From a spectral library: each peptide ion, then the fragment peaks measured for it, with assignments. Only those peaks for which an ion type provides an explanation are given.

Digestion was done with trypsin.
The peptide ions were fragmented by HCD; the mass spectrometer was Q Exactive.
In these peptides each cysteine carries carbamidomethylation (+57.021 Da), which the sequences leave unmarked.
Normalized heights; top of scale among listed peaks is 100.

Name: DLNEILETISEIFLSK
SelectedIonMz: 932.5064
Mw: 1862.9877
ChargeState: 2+
peak_mz        intensity (%)  label
============================================
129.102        29             y1-H2O
130.086        15             y1-NH3
147.112        29             y1
197.128        7              internal-TI-H2O
201.123        90             a2
215.139        27             internal-TI
216.098        19             internal-NE-CO
217.082        21             internal-SE
226.082        28             internal-NE-H2O
227.175        8              internal-IL
228.134        16             internal-LN
229.118        43             b2
233.164        8              internal-IF-CO
234.145        44             y2
243.134        15             internal-EI
244.092        74             internal-NE
261.159        15             internal-IF
312.155        18             internal-ISE-H2O
330.166        20             internal-ISE
339.166        16             internal-LNE-H2O
343.161        58             b3
347.229        24             y3
357.176        52             internal-LNE
444.209        22             a4
454.194        7              b4-H2O
455.175        13             b4-NH3
472.203        100            b4
494.297        44             y4
585.289        18             b5
607.380        28             y5
823.458        37             y7
1037.587       22             y9
1038.589       26             y9+i
1166.632       27             y10
1167.635       28             y10+i
1279.713       49             y11
1280.717       52             y11+i
1392.794       8              y12
$$$$
Probability correct: 90%